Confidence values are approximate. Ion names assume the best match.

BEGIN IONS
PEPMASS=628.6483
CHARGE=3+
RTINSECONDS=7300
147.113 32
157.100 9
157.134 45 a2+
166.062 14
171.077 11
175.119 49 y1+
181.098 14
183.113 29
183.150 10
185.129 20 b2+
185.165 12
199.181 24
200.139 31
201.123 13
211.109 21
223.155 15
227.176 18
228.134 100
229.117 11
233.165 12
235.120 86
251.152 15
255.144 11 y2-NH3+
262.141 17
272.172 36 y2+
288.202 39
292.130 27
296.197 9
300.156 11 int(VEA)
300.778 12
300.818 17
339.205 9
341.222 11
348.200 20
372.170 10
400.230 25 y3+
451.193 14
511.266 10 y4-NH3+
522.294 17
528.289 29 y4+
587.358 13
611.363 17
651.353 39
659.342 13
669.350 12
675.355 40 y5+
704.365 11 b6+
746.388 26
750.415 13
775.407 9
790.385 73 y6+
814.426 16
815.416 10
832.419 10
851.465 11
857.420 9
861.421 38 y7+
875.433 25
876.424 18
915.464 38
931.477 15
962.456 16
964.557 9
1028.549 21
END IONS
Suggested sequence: ALYQVEAFTADFQQPR (high)
Molecular formula: C86H126N22O26; Intensity explained: 28%; Bond coverage: 9 of 15; Protein match: Serpin family A member 3M (Serpina3m, F1LR92); Protein positions: 157-172; Measured neutral mass: 1882.923 Da

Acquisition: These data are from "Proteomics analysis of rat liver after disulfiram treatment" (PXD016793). Sampled organism(s): Rattus norvegicus. Conditions of this sample: strain: Sprague-Dawley; material: liver; treatment: disulfiram; dose: 100 mg/kg body weight; medium: standard diet; time: 12 weeks. Protease for the digest: trypsin. Recorded with HCD fragmentation (instrument: Q Exactive).